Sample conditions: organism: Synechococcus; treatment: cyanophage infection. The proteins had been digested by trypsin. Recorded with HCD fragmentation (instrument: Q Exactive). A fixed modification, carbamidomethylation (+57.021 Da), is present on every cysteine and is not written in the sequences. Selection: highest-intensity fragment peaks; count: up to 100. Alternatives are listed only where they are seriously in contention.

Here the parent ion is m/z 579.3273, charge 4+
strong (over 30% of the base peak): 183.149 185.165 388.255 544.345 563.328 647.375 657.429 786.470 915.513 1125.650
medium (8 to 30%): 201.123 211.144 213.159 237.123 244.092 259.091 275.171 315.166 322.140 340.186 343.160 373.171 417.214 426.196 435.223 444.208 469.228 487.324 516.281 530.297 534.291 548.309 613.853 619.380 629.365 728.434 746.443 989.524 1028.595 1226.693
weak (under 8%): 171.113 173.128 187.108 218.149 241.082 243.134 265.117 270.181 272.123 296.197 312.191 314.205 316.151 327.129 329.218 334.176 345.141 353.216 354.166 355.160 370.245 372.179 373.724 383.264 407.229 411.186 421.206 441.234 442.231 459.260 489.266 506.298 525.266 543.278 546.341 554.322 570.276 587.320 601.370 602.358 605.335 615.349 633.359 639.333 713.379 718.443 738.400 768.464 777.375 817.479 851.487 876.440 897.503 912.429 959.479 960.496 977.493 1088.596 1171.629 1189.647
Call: LVTYGIVAGDVTPIEEIGVIGAK
Confidence: 99%
Molecular formula: C106H176N24O33
Calculated mass: 2313.2832 Da
Precursor error: -1.3 ppm
Matched intensity: 83%
Bonds covered: 18 of 22
Order not shown by the fragments: L1-V2, Y4-G5, G9-D10, A22-K23
Annotated peaks: y6 544.345; y11 1125.650; y9 915.513; y11++ 563.328; b6 647.375; y8 786.470; y7 657.429; y4 388.255; a2 185.165; int. PI-CO 183.149; b6-H2O 629.365; y3 275.171; b5 534.291; int. PIE 340.186; b7 746.443; int. PIEE 469.228; b2 213.159; y12++ 613.853; int. PI 211.144; b5-H2O 516.281; int. AGD 244.092; a6 619.380; int. TYGI 435.223; y10 1028.595; y5 487.324; b10 989.524; int. VAGD 343.160; int. GDVT 373.171; int. TYG 322.140; int. TY-CO 237.123; b7-H2O 728.434; y12 1226.693; y2-NH3 201.123; int. EE 259.091; int. GIV 270.181; int. GDV 272.123; int. GI 171.113; a5 506.298; b3 314.205; int. TY 265.117; y9-H2O 897.503; int. YGI 334.176; b3-H2O 296.197; y2 218.149; b12-H2O 1171.629; int. TPIE 441.234; y11-H2O++ 554.322; y7++ 329.218; int. TPI 312.191; y12-NH3++ 605.335; int. EE-H2O 241.082; y8-H2O 768.464; b12 1189.647; int. IE 243.134; b8 817.479; int. DVT 316.151; y4-H2O 370.245; int. VTYG 421.206; int. PIEEIG 639.333; b4-H2O 459.260; b11 1088.596; int. IGVI 383.264; int. IEE-H2O 354.166; int. IEE 372.179